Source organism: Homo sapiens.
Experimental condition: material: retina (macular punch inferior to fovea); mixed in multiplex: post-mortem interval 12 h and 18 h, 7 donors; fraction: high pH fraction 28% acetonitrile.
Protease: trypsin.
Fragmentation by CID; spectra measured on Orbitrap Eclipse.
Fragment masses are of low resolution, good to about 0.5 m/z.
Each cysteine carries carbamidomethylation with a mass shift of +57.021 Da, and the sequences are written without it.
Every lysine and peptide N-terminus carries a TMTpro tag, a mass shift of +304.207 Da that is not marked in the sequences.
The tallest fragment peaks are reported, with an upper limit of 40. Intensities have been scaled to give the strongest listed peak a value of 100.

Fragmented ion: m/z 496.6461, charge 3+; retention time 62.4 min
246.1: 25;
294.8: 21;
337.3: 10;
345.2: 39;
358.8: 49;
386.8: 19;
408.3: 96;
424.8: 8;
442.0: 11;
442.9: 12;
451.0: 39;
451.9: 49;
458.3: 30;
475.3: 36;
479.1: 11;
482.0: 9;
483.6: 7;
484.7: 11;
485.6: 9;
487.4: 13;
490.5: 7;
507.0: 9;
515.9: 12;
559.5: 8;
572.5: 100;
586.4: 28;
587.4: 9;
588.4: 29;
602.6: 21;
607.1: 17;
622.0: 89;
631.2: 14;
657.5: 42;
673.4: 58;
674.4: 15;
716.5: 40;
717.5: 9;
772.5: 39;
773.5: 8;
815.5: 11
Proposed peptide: AVIQVSQIVAR [secure, 99%]
Mods: only the fixed ones
Chemical formula: C60[13C]7H119N17[15N]2O18
Theoretical neutral mass: 1486.9156 Da
Share of listed intensity explained: 80%
Cleavages seen: 9 of 10
Species: Homo sapiens
Measured neutral mass: 1486.916 Da
Order not fixed by the main ion series: A1-V2
Ion assignments:
mz,ion
246.1,y2
337.3,y6(2+)
345.2,y3
386.8,y7(2+)
408.3,b5(2+)
442.9,b6-18(2+)
451.0,y8(2+)
451.9,b6(2+)
458.3,y4
475.3,b2
507.0,b7-18(2+)
515.9,b7(2+)
572.5,b8(2+)
586.4,y5
587.4,y5 M+1
588.4,b3
622.0,b9(2+)
657.5,b10(2+)
673.4,y6
674.4,y6 M+1
716.5,b4
717.5,b4 M+1
772.5,y7
773.5,y7 M+1
815.5,b5